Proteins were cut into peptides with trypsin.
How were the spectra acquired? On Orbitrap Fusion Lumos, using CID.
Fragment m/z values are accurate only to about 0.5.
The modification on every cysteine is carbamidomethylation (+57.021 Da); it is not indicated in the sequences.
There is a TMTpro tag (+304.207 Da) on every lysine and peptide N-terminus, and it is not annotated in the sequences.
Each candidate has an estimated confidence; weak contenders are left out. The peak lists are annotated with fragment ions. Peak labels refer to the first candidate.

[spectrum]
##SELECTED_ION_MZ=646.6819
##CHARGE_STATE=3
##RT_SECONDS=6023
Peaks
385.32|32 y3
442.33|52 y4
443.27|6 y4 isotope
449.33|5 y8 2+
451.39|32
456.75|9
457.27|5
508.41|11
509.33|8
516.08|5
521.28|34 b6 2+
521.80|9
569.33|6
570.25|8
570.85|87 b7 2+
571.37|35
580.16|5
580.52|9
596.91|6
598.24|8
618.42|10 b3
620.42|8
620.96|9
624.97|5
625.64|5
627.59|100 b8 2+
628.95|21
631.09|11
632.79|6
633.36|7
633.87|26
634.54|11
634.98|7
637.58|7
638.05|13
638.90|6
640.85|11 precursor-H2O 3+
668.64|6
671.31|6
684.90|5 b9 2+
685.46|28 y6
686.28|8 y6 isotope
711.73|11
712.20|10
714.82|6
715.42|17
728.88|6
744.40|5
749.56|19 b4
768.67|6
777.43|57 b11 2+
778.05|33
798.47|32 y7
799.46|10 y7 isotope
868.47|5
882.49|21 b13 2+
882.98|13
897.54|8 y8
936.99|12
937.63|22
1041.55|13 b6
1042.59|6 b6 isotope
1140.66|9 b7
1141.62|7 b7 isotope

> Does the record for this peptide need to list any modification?
No, nothing to report.

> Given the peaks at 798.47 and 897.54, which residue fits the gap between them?
A gap of 99.07 fits valine (V), residue mass 99.07.

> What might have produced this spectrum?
{"LEAMYEVIDQGPIR": "99%"}

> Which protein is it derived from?
Coiled-coil domain-containing protein 80 (CCDC80, Q76M96), residues 254 to 267.